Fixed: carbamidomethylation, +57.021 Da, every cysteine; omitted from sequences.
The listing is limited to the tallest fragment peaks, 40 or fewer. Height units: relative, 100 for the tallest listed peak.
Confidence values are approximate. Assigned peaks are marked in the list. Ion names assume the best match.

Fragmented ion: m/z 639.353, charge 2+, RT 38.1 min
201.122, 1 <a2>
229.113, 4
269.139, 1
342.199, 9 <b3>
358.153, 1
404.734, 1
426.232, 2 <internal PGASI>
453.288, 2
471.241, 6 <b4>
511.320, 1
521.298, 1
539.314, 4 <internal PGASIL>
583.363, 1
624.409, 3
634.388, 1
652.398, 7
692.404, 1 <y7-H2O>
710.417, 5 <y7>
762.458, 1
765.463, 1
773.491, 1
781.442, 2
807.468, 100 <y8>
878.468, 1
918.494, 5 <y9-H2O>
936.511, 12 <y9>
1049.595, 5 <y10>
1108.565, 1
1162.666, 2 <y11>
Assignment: DLLEPGASILLH (probable)
Modifications: none
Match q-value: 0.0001
Protein: 26S proteasome regulatory subunit 4 homolog (PDIGIT_LOCUS6434, A0A9W4XQ74)
Residues: 164-175
Protein's organism: Periconia digitata
Observed mass: 1276.691 Da
Termini: one end was not made by the enzyme
Residues whose order the peaks leave open: G6-H12

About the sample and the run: Organism(s): Periconia digitata. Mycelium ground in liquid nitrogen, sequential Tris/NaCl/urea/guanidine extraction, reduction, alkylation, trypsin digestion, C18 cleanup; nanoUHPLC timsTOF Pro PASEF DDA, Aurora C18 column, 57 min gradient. The sample: strain: Y3 (CNCM I-4278); material: mycelium. Peptides were generated by digestion with trypsin. The instrument was timsTOF Pro.